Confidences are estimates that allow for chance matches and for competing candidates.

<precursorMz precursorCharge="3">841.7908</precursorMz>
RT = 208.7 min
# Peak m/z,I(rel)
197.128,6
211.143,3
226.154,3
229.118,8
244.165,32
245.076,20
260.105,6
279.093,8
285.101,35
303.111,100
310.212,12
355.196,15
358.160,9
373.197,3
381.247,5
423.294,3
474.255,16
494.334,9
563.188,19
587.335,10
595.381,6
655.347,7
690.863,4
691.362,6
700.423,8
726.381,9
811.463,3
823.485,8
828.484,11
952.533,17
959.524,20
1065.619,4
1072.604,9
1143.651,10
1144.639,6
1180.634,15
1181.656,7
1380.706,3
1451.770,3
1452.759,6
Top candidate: LPVIATLDELDEAALMQILTEPK
ID confidence: very high, 99%
Modified residues: none; Molecular formula: C113H191N25O37S; Matched intensity: 57%; Bonds covered: 17 of 22; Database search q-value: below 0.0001; Residues the ladder does not order: L1-P2, L7-D8, E12-A13, T20-E21, P22-K23
Peak identities:
- 197.13: internal PV
- 211.14: b2
- 226.15: y2-H2O
- 229.12: y4-NH3²⁺
- 244.17: y2
- 245.08: internal DE
- 260.11: internal MQ
- 310.21: b3
- 355.20: y3-H2O
- 358.16: internal LDE
- 381.25: internal PVIA
- 423.29: b4
- 474.26: y4
- 494.33: b5
- 587.34: y5
- 595.38: b6
- 700.42: y6
- 811.46: y7-NH3
- 823.49: b8
- 828.48: y7
- 952.53: b9
- 959.52: y8
- 1065.62: b10
- 1072.60: y9
- 1143.65: y10
- 1180.63: b11
- 1380.71: b13
- 1451.77: b14

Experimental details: The sample was prepared from Pseudomonas aeruginosa PAO1. The sample: material: cells; medium: M9 minimal medium; time: 16 h (mid-log phase). For digestion, trypsin was used. Instrument | Q Exactive.